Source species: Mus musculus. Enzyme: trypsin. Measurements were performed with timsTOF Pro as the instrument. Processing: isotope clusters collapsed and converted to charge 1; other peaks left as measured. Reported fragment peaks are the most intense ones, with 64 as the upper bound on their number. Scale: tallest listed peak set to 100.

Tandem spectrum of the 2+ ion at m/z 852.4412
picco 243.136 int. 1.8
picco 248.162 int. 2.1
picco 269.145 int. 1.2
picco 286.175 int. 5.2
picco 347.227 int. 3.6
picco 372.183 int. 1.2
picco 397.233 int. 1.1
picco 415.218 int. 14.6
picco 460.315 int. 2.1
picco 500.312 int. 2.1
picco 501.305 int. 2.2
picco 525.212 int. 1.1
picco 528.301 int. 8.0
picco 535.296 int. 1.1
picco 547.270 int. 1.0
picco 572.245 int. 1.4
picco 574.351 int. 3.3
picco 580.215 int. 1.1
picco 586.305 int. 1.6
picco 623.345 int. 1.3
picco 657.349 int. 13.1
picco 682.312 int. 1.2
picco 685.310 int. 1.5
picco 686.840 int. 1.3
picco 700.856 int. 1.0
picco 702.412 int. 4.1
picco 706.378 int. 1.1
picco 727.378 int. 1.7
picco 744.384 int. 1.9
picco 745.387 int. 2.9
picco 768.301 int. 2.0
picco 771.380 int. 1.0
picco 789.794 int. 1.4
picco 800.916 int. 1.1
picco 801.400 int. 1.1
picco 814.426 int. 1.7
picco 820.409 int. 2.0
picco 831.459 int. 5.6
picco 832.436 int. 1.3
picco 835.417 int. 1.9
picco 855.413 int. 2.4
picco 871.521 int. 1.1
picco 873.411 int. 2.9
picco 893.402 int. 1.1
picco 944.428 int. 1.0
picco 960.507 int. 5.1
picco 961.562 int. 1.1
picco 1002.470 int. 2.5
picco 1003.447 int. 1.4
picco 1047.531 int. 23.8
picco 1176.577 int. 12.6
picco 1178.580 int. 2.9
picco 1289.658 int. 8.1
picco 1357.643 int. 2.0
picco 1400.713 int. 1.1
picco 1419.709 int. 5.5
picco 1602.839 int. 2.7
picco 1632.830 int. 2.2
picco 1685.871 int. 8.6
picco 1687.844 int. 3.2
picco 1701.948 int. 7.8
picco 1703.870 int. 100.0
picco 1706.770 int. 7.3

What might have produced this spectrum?
AK[+86.0368]EIESEEQNLVTK, probability 0.90

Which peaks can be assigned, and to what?
1703.870  parent
1047.531  y9
415.218  b3
657.349  b5
1176.577  y10
1289.658  y11
528.301  b4
831.459  y7
286.175  b2
960.507  y8
702.412  y6
347.227  y3
574.351  y5
873.411  b7
1002.470  b8
855.413  b7-H2O
1632.830  y13
248.162  y2
460.315  y4
1357.643  b11
744.384  b6
814.426  y7-NH3
586.305  int. K[+86.0368]EIE
269.145  b2-NH3
1400.713  y12-H2O
700.856  y12-H2O 2+